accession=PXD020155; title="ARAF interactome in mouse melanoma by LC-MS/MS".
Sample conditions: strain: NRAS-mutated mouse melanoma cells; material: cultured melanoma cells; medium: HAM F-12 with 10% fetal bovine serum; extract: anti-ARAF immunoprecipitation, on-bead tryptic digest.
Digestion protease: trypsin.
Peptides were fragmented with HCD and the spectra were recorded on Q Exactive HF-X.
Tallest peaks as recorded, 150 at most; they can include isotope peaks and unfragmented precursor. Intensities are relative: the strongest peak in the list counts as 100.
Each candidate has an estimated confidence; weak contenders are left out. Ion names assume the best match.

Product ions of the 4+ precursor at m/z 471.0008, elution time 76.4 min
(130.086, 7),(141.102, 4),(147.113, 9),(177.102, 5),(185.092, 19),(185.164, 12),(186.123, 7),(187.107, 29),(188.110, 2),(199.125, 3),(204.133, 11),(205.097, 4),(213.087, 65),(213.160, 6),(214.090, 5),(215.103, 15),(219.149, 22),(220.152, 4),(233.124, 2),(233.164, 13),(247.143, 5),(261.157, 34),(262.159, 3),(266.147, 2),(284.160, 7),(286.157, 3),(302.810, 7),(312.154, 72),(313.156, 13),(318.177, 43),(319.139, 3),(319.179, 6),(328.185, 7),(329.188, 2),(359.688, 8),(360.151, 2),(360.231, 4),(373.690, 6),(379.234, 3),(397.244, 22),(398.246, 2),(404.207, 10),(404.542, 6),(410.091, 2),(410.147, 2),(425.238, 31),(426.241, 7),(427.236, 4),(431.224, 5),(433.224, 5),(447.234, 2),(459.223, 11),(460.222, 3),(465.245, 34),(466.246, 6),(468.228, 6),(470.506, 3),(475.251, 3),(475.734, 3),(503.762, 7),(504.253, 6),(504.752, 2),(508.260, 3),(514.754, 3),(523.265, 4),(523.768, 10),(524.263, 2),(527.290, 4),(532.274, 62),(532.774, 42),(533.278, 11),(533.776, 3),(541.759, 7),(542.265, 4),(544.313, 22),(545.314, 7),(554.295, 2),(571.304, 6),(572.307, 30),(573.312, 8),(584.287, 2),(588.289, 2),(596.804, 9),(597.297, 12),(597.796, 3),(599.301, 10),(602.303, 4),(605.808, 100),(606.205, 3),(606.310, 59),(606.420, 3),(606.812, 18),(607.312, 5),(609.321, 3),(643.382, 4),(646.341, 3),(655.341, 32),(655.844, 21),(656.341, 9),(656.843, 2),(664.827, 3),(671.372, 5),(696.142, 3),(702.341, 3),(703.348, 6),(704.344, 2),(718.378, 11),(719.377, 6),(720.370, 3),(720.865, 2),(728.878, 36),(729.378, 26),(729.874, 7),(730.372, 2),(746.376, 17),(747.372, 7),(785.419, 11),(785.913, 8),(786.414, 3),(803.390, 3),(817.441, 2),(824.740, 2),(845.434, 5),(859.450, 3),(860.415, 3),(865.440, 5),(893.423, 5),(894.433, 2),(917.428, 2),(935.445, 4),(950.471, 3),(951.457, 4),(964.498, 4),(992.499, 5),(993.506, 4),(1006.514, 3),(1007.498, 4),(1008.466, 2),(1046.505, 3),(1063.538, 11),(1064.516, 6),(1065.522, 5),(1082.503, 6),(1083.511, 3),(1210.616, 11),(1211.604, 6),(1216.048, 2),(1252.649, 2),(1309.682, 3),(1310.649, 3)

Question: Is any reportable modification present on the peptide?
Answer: No, nothing to report.

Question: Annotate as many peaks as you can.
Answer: 147.113 [y1 +K] | 204.133 [y2 +G] | 261.157 [y3 +G] | 318.177 [y4 +G] | 465.245 [y5 +F] | 233.124 [y5 2+] | 602.303 [y6 +H] | 703.348 [y7 +T] | 859.450 [y8 +R] | 1006.514 [y9 +F] | 503.762 [y9 2+] | 1063.538 [y10 +G] | 532.274 [y10 2+] | 1210.616 [y11 +F] | 605.808 [y11 2+] | 404.207 [y11 3+] | 1309.682 [y12 +V] | 655.341 [y12 2+] | 728.878 [y13 2+ +F] | 785.419 [y14 2+ +I] | 213.087 [b2 +PD] | 312.154 [b3 +V] | 425.238 [b4 +I] | 572.307 [b5 +F] | 671.372 [b6 +V] | 130.086 [y1-NH3] | 186.123 [y2-H2O] | 187.107 [y2-NH3] | 1046.505 [y10-NH3] | 523.265 [y10-H2O 2+] | 596.804 [y11-H2O 2+] | 597.297 [y11-NH3 2+] | 646.341 [y12-H2O 2+] | 720.370 [y13-NH3 2+] | 554.295 [b5-H2O] | 185.092 [a2] | 284.160 [a3] | 397.244 [a4] | 544.313 [a5] | 643.382 [a6] | 177.102 [int. FG-CO] | 185.164 [int. VI-CO] | 205.097 [int. FG] | 213.160 [int. VI] | 215.103 [int. DV] | 219.149 [int. FV-CO] | 247.143 [int. FV] | 319.139 [int. FGGG] | 328.185 [int. DVI] | 475.251 [int. DVIF] | 188.110 [y2-NH3 isotope] | 214.090 [b2 isotope] | 220.152 [int. FV-CO isotope] | 262.159 [y3 isotope] | 313.156 [b3 isotope] | 319.179 [y4 isotope] | 329.188 [int. DVI isotope] | 398.246 [a4 isotope] | 404.542 [y11 3+ isotope] | 426.241 [b4 isotope] | 466.246 [y5 isotope] | 532.774 [y10 2+ isotope] | 533.278 [y10 2+ 2nd isotope] | 533.776 [y10 2+ 3rd isotope] | 545.314 [a5 isotope] | 573.312 [b5 isotope] | 597.796 [y11-NH3 2+ isotope] | 606.310 [y11 2+ isotope] | 606.812 [y11 2+ 2nd isotope] | 607.312 [y11 2+ 3rd isotope] | 655.844 [y12 2+ isotope] | 656.341 [y12 2+ 2nd isotope] | 656.843 [y12 2+ 3rd isotope] | 720.865 [y13-NH3 2+ isotope] | 729.378 [y13 2+ isotope] | 729.874 [y13 2+ 2nd isotope] | 730.372 [y13 2+ 3rd isotope]

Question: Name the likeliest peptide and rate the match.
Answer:
1) PDVIFVFGFRTHFGGGK, 0.99